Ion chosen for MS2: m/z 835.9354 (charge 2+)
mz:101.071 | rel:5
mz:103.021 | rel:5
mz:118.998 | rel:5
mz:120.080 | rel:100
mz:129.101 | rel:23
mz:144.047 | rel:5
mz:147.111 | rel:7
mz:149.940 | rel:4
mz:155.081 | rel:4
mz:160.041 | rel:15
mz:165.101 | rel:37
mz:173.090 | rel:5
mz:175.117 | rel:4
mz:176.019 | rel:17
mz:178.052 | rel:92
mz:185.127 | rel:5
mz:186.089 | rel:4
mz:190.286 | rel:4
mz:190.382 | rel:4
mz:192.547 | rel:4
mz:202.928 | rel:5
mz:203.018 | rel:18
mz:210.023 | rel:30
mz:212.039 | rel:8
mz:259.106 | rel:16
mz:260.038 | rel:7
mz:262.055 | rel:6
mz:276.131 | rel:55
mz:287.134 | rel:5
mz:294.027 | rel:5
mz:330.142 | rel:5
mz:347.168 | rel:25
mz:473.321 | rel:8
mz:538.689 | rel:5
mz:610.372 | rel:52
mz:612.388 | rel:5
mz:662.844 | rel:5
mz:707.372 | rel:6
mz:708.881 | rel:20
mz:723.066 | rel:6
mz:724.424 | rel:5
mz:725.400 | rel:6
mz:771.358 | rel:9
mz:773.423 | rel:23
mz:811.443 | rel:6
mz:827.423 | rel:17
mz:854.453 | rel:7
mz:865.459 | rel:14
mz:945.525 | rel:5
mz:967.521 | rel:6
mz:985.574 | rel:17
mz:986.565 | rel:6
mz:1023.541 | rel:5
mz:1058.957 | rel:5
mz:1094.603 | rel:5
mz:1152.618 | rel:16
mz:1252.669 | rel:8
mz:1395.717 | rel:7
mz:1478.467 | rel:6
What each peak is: 147.111: y1, 610.372: y5, 725.400: y6, 967.521: y8, 662.844: y12(2+), 1395.717: y13, 276.131: b2, 347.168: b3, 129.101: y1-H2O, 259.106: b2-NH3, 330.142: b3-NH3, 155.081: int. AT-H2O, 173.090: int. AT, 287.134: int. TGQ, 101.071: Q immonium, 120.080: F immonium
Potential peptides:
- FQAATGQLEN[Deamidated]HGRLK	strong, 90%
Molecular formula: C72H115N23O23 | Error: +1.6 ppm | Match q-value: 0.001 | Neutral mass: 1669.856 Da | Stretches of unproven order: F1-Q2, A4-Q7, L8-E9, H11-L14

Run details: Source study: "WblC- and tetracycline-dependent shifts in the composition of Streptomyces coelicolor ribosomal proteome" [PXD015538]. Origin (species): Streptomyces coelicolor A3(2). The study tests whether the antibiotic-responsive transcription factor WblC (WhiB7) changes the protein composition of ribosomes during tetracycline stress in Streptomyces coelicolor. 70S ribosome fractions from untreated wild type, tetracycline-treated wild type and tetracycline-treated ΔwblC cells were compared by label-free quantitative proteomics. Sample conditions: strain: A3(2); material: 70S ribosome fraction; genotype: wblC deletion mutant; treatment: tetracycline; dose: 0.25 µg/ml; time: 2 h. Proteins were subjected to digestion with trypsin. Instrument: Q Exactive, HCD.